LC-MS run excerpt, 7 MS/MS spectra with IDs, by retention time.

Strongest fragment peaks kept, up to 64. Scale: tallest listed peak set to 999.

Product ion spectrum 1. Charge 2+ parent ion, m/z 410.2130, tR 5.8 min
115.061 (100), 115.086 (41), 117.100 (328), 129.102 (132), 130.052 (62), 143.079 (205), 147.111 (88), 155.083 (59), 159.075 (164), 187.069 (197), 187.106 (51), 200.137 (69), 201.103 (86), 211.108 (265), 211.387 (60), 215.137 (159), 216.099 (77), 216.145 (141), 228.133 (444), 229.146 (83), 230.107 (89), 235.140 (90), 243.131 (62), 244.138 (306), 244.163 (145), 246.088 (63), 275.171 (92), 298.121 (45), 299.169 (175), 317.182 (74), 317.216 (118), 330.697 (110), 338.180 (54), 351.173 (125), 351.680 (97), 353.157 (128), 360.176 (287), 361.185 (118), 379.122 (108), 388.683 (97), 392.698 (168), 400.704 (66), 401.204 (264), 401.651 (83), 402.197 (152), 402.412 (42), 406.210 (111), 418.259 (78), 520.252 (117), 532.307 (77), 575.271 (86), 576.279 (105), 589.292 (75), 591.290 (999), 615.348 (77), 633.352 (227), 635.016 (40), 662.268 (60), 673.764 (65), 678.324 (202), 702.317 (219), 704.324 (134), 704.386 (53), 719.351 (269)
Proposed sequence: DATNTGIK
How sure: high
Also possible: none
Modified residues: none
Cleavages seen: 6 of 7
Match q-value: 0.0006
Species: Homo sapiens
Observed mass: 818.411 Da
Marked peaks: 401.204 [prec-H2O 2+] | 633.352 [y6] | 187.069 [b2] | 159.075 [a2] | 129.102 [y1-H2O] | 317.216 [y3] | 147.111 [y1] | 418.259 [y4] | 532.307 [y5] | 615.348 [y6-H2O] | 317.182 [y6 2+] | 704.386 [y7]
Looks chimeric with: VQANMGAK, 2+, precursor 409.71. Ions: 228.133 [b2] | 275.171 [y3] | 299.169 [b3] | 406.210 [y4] | 520.252 [y5] | 591.290 [y6]

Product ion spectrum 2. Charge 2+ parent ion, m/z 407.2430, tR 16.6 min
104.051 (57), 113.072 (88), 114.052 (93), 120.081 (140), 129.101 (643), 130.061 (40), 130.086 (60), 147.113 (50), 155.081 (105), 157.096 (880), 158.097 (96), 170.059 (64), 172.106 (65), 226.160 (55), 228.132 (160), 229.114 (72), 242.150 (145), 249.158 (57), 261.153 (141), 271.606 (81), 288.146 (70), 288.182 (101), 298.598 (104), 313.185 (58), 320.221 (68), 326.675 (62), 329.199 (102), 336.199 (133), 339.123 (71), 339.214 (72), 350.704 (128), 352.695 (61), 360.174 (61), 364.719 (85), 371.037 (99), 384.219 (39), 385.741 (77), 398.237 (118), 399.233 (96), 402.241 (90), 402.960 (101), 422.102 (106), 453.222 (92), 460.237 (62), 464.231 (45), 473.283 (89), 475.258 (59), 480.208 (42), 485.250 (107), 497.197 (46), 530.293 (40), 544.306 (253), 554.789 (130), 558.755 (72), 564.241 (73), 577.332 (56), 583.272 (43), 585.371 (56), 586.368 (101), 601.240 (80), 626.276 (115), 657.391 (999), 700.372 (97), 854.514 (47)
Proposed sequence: GVLNSPVK
How sure: high
Also possible: none
Modified residues: none
Cleavages seen: 4 of 7
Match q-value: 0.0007
Species: Homo sapiens
Observed mass: 812.471 Da
Marked peaks: 657.391 [y6] | 157.096 [b2] | 129.101 [a2] | 544.306 [y5] | 228.132 [internal-LN] | 398.237 [prec-H2O 2+] | 329.199 [y6 2+] | 130.086 [y1-NH3] | 147.113 [y1] | 384.219 [b4]

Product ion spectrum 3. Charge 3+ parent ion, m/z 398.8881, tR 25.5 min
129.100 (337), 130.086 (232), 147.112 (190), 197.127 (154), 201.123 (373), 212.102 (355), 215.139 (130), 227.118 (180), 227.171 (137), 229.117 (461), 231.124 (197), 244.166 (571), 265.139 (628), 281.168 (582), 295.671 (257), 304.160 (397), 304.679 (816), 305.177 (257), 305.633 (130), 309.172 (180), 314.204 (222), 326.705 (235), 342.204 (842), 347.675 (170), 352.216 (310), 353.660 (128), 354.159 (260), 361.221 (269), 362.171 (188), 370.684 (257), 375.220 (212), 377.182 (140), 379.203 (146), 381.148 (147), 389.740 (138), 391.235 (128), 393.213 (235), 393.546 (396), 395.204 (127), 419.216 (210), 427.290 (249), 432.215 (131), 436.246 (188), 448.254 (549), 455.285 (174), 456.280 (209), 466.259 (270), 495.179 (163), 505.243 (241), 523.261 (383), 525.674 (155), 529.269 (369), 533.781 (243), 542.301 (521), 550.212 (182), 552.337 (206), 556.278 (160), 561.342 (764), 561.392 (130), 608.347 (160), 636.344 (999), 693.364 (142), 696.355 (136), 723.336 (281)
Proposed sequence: IDIIPNPQER
How sure: very high
Also possible: none
Modified residues: none
Cleavages seen: 7 of 9
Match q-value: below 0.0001
Observed mass: 1193.642 Da
Marked peaks: 342.204 [b3] | 265.139 [y4 2+] | 229.117 [b2] | 304.160 [y2] | 201.123 [a2] | 529.269 [y4] | 723.336 [y6-NH3] | 370.684 [y6 2+] | 427.290 [a4] | 393.213 [prec-NH3 3+] | 314.204 [a3] | 552.337 [b5] | 362.171 [y6-NH3 2+] | 455.285 [b4] | 432.215 [y3]
Looks chimeric with: LQHGSILGFPK, 3+, precursor 399.56. Ions: 147.112 [y1] | 244.166 [y2] | 391.235 [y3] | 448.254 [y4] | 523.261 [b5] | 636.344 [b6]

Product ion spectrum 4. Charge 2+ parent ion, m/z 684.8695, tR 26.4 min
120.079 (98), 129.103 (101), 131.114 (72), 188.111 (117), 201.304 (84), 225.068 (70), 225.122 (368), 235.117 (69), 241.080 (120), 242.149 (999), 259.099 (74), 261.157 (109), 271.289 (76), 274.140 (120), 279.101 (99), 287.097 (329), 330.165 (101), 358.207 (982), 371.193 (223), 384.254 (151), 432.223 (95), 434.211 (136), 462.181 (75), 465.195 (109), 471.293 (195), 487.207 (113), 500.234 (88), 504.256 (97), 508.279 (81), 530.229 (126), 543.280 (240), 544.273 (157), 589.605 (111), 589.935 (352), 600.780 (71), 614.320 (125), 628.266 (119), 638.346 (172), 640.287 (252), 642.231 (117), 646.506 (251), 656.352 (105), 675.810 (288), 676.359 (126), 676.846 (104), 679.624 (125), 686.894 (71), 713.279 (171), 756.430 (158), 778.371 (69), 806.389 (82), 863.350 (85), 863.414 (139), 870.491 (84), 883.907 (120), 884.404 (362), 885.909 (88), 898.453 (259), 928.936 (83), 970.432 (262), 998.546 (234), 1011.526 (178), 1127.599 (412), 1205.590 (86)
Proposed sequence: LQEEIDAVLPNK
How sure: very high
Also possible: none
Modified residues: none
Cleavages seen: 7 of 11
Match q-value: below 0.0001
Observed mass: 1367.724 Da
Marked peaks: 242.149 [b2] | 358.207 [y3] | 1127.599 [y10] | 225.122 [b2-NH3] | 898.453 [b8] | 998.546 [y9] | 371.193 [b3] | 471.293 [y4] | 1011.526 [b9] | 756.430 [y7] | 676.359 [prec-NH3 2+] | 487.207 [internal-EEID] | 261.157 [y2] | 129.103 [y1-H2O] | 500.234 [b4] | 1205.590 [b11-NH3]

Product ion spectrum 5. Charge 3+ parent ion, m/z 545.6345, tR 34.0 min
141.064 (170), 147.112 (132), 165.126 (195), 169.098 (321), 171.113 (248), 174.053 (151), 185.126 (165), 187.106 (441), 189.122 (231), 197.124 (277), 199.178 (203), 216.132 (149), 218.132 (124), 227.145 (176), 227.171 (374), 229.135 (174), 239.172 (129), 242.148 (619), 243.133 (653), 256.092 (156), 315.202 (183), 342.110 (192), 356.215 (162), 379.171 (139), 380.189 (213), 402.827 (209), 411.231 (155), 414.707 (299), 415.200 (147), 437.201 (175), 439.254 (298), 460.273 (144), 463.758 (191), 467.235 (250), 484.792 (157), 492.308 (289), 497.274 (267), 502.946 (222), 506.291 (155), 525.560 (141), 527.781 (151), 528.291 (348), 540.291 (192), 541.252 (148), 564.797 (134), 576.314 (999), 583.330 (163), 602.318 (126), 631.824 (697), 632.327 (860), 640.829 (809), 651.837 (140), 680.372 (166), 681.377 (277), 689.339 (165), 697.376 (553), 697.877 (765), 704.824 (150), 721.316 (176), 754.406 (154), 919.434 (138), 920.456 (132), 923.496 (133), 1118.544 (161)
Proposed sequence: AGLLEPEVFHLNPAK
How sure: high
Also possible: none
Modified residues: none
Cleavages seen: 7 of 14
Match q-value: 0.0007
Species: Homo sapiens
Observed mass: 1633.882 Da
Marked peaks: 576.314 [y10 2+] | 632.327 [y11-NH3 2+] | 640.829 [y11 2+] | 697.877 [y12 2+ isotope] | 631.824 [y11-H2O 2+] | 242.148 [b3] | 697.376 [y12 2+] | 502.946 [y13 3+] | 315.202 [y3] | 356.215 [internal-LLE] | 411.231 [y4-H2O] | 527.781 [y9 2+] | 651.837 [b12-H2O 2+] | 147.112 [y1]

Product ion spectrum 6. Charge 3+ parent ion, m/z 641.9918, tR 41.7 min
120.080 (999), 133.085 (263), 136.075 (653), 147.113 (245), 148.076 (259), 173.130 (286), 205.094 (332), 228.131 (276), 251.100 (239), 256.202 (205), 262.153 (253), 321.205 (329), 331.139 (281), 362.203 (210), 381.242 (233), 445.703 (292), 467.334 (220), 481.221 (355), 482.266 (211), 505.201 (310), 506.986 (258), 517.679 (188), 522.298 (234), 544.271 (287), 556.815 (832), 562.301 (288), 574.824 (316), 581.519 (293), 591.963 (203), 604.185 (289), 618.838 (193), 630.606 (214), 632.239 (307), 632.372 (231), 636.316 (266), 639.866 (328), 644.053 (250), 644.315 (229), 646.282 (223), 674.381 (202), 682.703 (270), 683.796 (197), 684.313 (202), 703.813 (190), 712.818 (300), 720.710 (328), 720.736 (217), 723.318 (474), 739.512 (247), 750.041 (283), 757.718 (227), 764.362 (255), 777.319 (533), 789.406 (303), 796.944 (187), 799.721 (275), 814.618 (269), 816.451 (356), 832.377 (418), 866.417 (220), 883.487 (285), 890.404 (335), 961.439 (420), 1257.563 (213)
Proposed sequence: M(ox)WSIENIAFGSGGGLLQK
How sure: high
Also possible: none
Modified residues: oxidation on M1
Cleavages seen: 5 of 17
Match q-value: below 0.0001
Species: Homo sapiens
Observed mass: 1922.954 Da
Marked peaks: 120.080 [imm F] | 777.319 [b6] | 961.439 [b8] | 816.451 [y9] | 890.404 [b7] | 636.316 [prec-NH3 3+] | 147.113 [y1] | 482.266 [y10 2+]

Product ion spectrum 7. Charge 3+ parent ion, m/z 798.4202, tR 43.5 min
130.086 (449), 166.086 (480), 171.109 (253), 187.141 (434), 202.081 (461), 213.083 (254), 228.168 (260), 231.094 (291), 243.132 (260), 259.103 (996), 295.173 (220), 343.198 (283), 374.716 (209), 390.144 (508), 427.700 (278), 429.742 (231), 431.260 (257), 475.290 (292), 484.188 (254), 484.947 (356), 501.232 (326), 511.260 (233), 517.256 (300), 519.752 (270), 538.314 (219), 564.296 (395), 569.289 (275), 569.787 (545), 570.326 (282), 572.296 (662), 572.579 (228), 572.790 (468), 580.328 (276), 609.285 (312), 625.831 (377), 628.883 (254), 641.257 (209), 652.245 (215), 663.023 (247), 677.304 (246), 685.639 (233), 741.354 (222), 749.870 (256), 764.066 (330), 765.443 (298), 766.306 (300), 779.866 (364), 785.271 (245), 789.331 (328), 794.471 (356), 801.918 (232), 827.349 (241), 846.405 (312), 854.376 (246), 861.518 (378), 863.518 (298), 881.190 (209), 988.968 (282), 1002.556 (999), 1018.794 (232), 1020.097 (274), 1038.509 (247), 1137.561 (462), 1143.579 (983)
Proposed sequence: NSGMPPGAAAIAVLPVTLDTPMNR
How sure: high
Also possible: none
Modified residues: none
Cleavages seen: 9 of 23
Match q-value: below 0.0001
Species: Homo sapiens
Observed mass: 2392.239 Da
Marked peaks: 1002.556 [y20 2+] | 259.103 [b3] | 1143.579 [y10] | 572.296 [y10 2+] | 390.144 [b4] | 1137.561 [b13] | 202.081 [b2] | 846.405 [y7] | 766.306 [b9-NH3] | 517.256 [y4] | 1038.509 [b12] | 854.376 [b10]

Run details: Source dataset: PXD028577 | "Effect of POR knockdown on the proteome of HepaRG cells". The sample originates from Homo sapiens. Recorded for this sample: strain: HepaRG; material: differentiated HepaRG cells. Proteins were proteolysed with trypsin. Data were collected on 6550 iFunnel Q-TOF LC/MS.